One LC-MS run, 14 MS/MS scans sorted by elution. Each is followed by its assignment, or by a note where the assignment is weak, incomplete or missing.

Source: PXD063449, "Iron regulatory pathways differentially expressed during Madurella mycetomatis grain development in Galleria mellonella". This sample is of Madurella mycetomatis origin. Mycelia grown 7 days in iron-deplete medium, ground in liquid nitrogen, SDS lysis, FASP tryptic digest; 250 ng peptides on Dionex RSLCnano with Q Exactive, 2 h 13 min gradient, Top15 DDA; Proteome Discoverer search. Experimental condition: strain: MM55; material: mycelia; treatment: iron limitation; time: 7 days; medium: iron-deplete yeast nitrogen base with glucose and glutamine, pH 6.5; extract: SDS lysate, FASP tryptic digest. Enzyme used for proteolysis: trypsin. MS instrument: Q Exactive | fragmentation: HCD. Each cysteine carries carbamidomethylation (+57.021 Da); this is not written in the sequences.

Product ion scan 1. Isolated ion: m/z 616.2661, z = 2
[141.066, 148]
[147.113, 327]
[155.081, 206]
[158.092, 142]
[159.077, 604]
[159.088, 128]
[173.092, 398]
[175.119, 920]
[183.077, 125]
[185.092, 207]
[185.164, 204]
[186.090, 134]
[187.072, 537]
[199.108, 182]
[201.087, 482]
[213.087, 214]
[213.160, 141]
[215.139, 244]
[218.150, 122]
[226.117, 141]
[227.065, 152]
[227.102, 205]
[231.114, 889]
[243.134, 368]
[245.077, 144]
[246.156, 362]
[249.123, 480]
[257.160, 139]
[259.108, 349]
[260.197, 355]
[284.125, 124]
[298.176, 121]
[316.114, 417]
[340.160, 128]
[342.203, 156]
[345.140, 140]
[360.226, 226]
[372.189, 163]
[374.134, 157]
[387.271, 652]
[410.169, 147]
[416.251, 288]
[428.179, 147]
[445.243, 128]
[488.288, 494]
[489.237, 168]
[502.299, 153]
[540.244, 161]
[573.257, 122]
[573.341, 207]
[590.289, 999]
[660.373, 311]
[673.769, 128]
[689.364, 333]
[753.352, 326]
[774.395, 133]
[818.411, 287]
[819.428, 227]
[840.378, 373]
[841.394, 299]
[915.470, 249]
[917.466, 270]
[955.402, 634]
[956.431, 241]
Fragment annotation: 158.09 = y1-NH3, 175.12 = y1, 246.16 = y2, 249.12 = a2, 259.11 = b2-H2O, 345.14 = internal-TNE, 374.13 = b3-H2O, 489.24 = y4, 573.26 = y5-NH3, 590.29 = y5, 753.35 = y6, 840.38 = y7
Putative peptide: EFDSYTNEAR
Est. probability: 99%

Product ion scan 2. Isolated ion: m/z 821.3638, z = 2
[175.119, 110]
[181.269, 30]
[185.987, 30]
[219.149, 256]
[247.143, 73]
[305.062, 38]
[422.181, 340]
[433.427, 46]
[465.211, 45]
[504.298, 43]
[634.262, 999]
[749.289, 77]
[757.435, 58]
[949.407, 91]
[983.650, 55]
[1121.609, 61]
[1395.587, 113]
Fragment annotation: 175.12 = y1, 219.15 = a2, 247.14 = b2, 422.18 = y3, 634.26 = y5, 749.29 = y6, 949.41 = y8, 1395.59 = y13
Putative peptide: FVSGSNTSLDPDSCR
Est. probability: 90%

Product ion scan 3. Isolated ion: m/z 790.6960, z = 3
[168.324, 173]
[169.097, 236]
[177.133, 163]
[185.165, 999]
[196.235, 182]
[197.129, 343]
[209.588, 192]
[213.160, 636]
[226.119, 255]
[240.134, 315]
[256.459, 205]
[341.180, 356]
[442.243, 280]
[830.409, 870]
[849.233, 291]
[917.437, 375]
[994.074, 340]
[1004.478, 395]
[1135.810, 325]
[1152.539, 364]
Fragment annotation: 169.10 = internal-PA, 185.17 = a2, 213.16 = b2, 226.12 = internal-PQ, 240.13 = internal-PAA, 442.24 = y4, 830.41 = y7, 917.44 = y8, 1004.48 = y9
Putative peptide: LVEEDDPAAYNFSSPQYSAHK selected as M+2
Est. probability: 90%

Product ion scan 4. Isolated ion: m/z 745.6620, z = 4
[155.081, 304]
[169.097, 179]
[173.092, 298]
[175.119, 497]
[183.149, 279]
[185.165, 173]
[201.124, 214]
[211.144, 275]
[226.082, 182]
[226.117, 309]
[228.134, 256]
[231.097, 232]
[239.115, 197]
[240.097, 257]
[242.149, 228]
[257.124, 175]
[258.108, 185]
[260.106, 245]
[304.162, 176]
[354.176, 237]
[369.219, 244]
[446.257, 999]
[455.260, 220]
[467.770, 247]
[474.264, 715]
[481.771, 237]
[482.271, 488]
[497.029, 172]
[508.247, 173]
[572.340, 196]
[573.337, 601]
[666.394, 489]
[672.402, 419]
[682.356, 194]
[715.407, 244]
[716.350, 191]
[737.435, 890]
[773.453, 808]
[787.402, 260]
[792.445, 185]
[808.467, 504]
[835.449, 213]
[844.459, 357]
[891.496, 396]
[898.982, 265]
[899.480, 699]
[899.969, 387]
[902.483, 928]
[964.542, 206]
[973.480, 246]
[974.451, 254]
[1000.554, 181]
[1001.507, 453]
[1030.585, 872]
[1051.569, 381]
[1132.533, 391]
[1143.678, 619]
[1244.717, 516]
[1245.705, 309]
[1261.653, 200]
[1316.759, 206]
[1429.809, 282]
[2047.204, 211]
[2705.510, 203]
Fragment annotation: 155.08 = internal-AT-H2O, 169.10 = internal-PA, 173.09 = internal-AT, 175.12 = y1, 201.12 = internal-TV, 226.12 = internal-PAG, 231.10 = internal-ET, 240.10 = internal-QE-H2O, 242.15 = internal-LQ, 257.12 = internal-QQ, 258.11 = internal-QE, 304.16 = y2, 354.18 = internal-PAGGA, 369.22 = b9^2, 446.26 = b11-H2O^2, 455.26 = b11^2, 474.26 = y4, 481.77 = b12-H2O^2, 482.27 = b12-NH3^2, 572.34 = y10^2, 573.34 = y5, 666.39 = b8, 672.40 = y6, 715.41 = y13^2, 737.44 = b9, 773.45 = y7, 808.47 = b10, 835.45 = y15-NH3^2, 891.50 = b11-H2O, 898.98 = y16-H2O^2, 899.48 = y16-NH3^2, 902.48 = y8, 1030.59 = y9, 1143.68 = y10, 1244.72 = y11, 1429.81 = y13
Putative peptide: VGVKPAGGAATAALQQENATLKETVVGLER selected as M+1
Est. probability: 98%

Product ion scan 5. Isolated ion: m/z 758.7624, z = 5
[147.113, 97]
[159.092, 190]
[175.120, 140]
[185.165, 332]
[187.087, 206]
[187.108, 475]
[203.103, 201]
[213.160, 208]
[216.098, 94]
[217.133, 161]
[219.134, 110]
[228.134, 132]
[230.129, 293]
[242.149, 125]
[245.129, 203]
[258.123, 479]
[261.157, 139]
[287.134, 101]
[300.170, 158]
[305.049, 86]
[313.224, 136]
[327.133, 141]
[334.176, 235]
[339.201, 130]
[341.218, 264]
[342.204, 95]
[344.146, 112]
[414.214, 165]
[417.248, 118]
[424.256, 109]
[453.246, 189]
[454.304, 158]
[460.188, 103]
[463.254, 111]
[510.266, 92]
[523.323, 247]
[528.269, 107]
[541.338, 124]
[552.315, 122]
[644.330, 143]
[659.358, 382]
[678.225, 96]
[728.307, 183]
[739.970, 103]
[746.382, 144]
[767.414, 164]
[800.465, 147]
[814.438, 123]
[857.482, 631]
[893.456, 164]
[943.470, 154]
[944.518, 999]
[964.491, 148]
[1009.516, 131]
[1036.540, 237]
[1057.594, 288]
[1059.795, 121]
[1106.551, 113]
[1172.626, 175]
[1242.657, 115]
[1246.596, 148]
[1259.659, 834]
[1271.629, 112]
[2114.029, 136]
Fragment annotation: 147.11 = y1, 185.17 = a2, 213.16 = b2, 261.16 = y2, 659.36 = y6, 746.38 = y7, 893.46 = y8, 964.49 = y9
Putative peptide: IVNDTNALQPDHGKEDDFKVDDNPFAFSPGMLNK selected as M+1
Est. probability: 45%
Other contenders: IVNDTN(+0.98)ALQPDHGKEDDFKVDDNPFAFSPGMLNK, 5%

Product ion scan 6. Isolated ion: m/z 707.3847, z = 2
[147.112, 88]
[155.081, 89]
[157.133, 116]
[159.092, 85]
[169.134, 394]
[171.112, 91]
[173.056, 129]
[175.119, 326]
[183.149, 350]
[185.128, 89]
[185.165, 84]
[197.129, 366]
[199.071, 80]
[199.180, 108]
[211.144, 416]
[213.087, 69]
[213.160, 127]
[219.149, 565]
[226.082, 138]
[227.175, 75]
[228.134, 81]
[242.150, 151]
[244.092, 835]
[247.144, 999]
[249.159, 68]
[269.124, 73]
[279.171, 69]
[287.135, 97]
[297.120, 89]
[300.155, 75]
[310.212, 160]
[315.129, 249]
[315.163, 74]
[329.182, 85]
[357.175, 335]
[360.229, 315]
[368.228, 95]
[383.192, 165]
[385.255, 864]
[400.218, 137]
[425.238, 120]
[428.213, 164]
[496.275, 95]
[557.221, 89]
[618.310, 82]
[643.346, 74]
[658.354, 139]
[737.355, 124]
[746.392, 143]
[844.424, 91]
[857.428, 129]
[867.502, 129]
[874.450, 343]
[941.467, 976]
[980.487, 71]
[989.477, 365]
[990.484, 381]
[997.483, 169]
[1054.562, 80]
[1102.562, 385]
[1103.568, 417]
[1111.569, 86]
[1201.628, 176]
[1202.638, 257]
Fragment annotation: 175.12 = y1, 219.15 = a2, 247.14 = b2, 360.23 = b3, 368.23 = y3-NH3, 385.26 = y3, 557.22 = internal-PGEASD, 658.35 = y6, 844.42 = y8, 941.47 = y9, 1054.56 = y10
Putative peptide: FVLLPGEASDPIR
Est. probability: 90%

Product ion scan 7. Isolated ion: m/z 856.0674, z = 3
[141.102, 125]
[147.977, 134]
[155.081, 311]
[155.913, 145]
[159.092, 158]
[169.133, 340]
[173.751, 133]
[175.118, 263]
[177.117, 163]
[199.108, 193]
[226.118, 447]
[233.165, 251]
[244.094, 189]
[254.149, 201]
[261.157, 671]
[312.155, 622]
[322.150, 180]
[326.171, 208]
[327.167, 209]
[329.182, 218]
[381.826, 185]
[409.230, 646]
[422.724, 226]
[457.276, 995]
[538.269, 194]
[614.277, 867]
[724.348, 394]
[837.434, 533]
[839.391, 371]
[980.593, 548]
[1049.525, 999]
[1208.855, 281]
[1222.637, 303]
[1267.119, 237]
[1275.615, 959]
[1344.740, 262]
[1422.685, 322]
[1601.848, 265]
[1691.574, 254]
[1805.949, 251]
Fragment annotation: 159.09 = immonium W, 175.12 = y1, 226.12 = internal-APG, 254.15 = internal-PGV, 326.17 = internal-PDL, 409.23 = y3, 538.27 = y4, 724.35 = y5, 837.43 = y6, 1049.53 = y8, 1275.62 = y10, 1422.69 = y11
Putative peptide: AAPGVSASDPQYFPEPDLWEPHR
Est. probability: 90%

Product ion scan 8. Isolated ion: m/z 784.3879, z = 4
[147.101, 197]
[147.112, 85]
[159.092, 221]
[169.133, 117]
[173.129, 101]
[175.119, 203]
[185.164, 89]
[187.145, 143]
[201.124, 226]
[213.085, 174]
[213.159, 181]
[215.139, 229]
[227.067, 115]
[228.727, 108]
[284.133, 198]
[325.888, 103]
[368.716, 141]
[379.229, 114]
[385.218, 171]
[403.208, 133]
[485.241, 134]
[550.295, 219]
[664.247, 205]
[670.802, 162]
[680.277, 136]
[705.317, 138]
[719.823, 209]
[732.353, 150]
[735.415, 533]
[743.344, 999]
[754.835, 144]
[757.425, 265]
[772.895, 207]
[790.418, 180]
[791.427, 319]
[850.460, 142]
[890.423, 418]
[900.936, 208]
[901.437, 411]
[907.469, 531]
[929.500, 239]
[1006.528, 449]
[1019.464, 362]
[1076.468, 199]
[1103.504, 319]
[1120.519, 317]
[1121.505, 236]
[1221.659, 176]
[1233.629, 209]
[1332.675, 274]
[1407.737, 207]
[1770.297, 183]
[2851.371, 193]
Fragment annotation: 159.09 = immonium W, 175.12 = y1, 185.16 = internal-IV-CO, 187.15 = internal-TI-CO, 213.16 = internal-IV, 215.14 = internal-TI, 385.22 = b3, 550.30 = y4, 735.42 = y6, 743.34 = b6, 890.42 = b7, 900.94 = y16^2, 901.44 = y16^2+i, 907.47 = y8, 1006.53 = y9, 1019.46 = b8, 1120.52 = b9, 1332.68 = b11
Putative peptide: RIDGWDFETIVPCHGETIVGDGKEVFR selected as M+2
Est. probability: 90%

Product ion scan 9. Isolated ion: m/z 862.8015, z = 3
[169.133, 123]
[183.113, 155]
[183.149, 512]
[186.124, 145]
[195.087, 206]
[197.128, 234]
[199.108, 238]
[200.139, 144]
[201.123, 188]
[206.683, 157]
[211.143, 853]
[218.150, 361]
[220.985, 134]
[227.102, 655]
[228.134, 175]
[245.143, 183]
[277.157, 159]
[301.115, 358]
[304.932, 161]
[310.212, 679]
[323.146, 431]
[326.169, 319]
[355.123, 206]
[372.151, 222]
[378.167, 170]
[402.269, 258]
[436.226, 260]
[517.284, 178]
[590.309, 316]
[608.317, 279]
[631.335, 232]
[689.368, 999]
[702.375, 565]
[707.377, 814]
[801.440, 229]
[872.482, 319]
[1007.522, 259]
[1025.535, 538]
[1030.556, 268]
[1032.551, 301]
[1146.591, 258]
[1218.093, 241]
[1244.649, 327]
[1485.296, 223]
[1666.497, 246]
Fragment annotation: 169.13 = internal-VP-CO, 183.15 = internal-PL-CO, 195.09 = b2, 197.13 = internal-VP, 199.11 = internal-PE-CO, 200.14 = y2-H2O, 201.12 = y2-NH3, 211.14 = internal-PL, 218.15 = y2, 227.10 = internal-PE, 301.12 = internal-AND, 310.21 = internal-VPL, 323.15 = b3, 326.17 = internal-VPE, 372.15 = internal-ANDA, 402.27 = y4, 436.23 = b4, 590.31 = b6-H2O, 608.32 = b6, 631.34 = y6, 689.37 = b7-H2O, 702.38 = y7, 707.38 = b7, 801.44 = y8, 872.48 = y9, 1030.56 = y11, 1032.55 = b10, 1244.65 = y13
Putative peptide: GHQIATVPEVPLVVDSAAVANDAIAK selected as M+1
Est. probability: 99%

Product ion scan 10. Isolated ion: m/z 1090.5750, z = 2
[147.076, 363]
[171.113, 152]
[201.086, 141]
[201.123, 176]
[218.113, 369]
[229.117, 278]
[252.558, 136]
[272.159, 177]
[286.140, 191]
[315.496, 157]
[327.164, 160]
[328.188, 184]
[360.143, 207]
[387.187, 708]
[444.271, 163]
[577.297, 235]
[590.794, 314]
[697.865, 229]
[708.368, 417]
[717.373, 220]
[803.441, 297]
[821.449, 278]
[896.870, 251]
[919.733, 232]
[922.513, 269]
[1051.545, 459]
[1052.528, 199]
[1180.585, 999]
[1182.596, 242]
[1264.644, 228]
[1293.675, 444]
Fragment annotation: 147.08 = y1, 171.11 = internal-GI, 201.09 = y2-NH3, 201.12 = internal-VE-CO, 218.11 = y2, 229.12 = internal-VE, 272.16 = internal-ITG, 286.14 = internal-GID, 328.19 = internal-DIV, 360.14 = internal-TEE, 387.19 = internal-TGID, 590.79 = b10^2, 697.87 = b12^2, 708.37 = b6, 717.37 = b13-H2O^2, 803.44 = b7-H2O, 821.45 = b7, 922.51 = b8, 1051.55 = b9, 1180.59 = b10, 1293.68 = b11
Putative peptide: IQVEHTITEEITGIDIVAAQ
Est. probability: 90%

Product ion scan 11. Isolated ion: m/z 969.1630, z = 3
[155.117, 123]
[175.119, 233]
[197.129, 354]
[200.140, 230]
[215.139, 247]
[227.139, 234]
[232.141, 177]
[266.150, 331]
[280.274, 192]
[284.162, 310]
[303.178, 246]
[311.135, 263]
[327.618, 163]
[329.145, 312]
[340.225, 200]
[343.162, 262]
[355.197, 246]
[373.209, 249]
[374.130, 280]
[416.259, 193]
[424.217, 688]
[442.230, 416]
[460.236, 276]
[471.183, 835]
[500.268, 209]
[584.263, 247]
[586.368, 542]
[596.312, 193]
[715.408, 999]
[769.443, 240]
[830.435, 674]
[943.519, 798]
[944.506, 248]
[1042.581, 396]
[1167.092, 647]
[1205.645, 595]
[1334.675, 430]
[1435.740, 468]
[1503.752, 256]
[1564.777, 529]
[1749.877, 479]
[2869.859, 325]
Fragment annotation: 175.12 = y1, 197.13 = internal-IT-H2O, 215.14 = internal-IT, 232.14 = y2, 303.18 = y3, 343.16 = internal-GGDI, 355.20 = b4-H2O, 373.21 = b4, 416.26 = y4, 442.23 = b5-H2O, 460.24 = b5, 471.18 = internal-PSGGGD, 586.37 = y6, 715.41 = y7, 830.44 = y8, 943.52 = y9, 1042.58 = y10, 1167.09 = y23^2, 1205.65 = y11, 1334.68 = y12, 1435.74 = y13, 1564.78 = y14, 1749.88 = y16
Putative peptide: SAITSIPSGGGDIGKETEYVIDEGLLAGR
Est. probability: 99%

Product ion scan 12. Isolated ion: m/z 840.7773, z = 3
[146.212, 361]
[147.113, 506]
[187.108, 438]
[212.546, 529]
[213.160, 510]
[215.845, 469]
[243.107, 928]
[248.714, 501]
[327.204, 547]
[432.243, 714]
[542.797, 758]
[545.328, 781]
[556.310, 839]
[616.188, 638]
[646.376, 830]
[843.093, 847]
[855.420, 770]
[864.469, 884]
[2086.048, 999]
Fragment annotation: 147.11 = y1, 187.11 = internal-SV, 213.16 = b2, 243.11 = internal-NQ, 327.20 = b3, 432.24 = y4, 545.33 = y5, 556.31 = b5, 646.38 = y6, 855.42 = b8-H2O, 864.47 = y8
Putative peptide: LVNQTTDTLQNLSVEFATLGDLK
Est. probability: 90%

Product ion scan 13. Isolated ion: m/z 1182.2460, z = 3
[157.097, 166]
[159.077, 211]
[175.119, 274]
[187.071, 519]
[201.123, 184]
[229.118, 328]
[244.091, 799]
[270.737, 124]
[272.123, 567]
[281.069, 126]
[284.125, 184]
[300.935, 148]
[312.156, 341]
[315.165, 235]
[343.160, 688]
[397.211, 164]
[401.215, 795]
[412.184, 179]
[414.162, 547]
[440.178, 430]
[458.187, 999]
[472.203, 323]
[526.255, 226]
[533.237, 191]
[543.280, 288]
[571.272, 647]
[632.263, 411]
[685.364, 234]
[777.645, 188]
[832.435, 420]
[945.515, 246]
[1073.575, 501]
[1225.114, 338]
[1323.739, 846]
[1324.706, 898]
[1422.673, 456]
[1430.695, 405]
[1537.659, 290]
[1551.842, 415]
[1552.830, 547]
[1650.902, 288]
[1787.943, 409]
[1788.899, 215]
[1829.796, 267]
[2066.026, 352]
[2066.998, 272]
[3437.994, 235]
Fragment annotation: 157.10 = internal-GV, 159.08 = a2, 175.12 = y1, 187.07 = b2, 201.12 = internal-DI-CO, 229.12 = internal-DI, 244.09 = b3, 272.12 = internal-GVD, 315.17 = a4, 343.16 = b4, 397.21 = internal-AVPE, 401.22 = y3, 414.16 = internal-PSND, 440.18 = b5-H2O, 458.19 = b5, 543.28 = a6, 571.27 = b6, 632.26 = internal-PSNDFA, 685.36 = y6, 832.44 = y7, 945.52 = y8, 1073.58 = y9, 1430.70 = y24^2, 1551.84 = y13, 1650.90 = y14, 1787.94 = y15, 2066.03 = y17
Putative peptide: DAGVDIIPSNDFAYYDHVLDHIQLFNAVPER selected as M+1
Est. probability: 99%

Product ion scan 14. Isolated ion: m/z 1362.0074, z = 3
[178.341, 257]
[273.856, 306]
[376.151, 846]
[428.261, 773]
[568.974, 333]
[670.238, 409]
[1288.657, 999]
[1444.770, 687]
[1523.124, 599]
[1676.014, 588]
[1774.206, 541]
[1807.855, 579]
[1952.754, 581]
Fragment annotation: 376.15 = internal-PYD, 428.26 = y4, 1288.66 = y13, 1444.77 = y15, 1807.86 = b16
Putative peptide: IFDNSEIRGDTTETEVPYDMLVIGVGAENATFGIPGVR selected as M+1
Est. probability: 60%